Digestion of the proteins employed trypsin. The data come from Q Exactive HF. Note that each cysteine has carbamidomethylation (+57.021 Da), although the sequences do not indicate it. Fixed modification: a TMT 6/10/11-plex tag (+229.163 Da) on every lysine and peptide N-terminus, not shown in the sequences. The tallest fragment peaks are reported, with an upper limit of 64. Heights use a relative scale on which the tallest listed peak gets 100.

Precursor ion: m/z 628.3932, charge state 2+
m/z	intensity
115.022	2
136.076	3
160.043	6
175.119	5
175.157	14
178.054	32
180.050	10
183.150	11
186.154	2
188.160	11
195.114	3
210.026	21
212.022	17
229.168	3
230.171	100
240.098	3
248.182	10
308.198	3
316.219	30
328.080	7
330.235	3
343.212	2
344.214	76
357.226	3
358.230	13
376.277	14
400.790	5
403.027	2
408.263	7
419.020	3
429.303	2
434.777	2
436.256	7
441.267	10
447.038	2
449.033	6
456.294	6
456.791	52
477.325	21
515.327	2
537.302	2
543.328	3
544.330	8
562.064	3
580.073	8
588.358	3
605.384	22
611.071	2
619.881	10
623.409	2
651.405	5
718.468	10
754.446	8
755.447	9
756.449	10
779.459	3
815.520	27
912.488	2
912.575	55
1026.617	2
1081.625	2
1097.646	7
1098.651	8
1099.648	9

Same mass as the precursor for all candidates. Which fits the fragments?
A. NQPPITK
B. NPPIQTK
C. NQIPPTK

NPPIQTK, candidate B. b and y ion matches: 6 for A, 12 for B and 6 for C.

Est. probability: 99%
Fragment assignments: y1 at 376.277, y2 at 477.325, y3 at 605.384, y4 at 718.468, y5 at 815.520, y5(2+) at 408.263, y6 at 912.575, y6(2+) at 456.791, b1 at 344.214, b2 at 441.267, b4 at 651.405, b5 at 779.459, y3-NH3 at 588.358, a1 at 316.219, a4 at 623.409, prec-NH3(2+) at 619.881, internal-PP at 195.114, internal-PPI at 308.198, internal-PPIQ at 436.256, internal-PPIQT at 537.302, intact tag at 230.171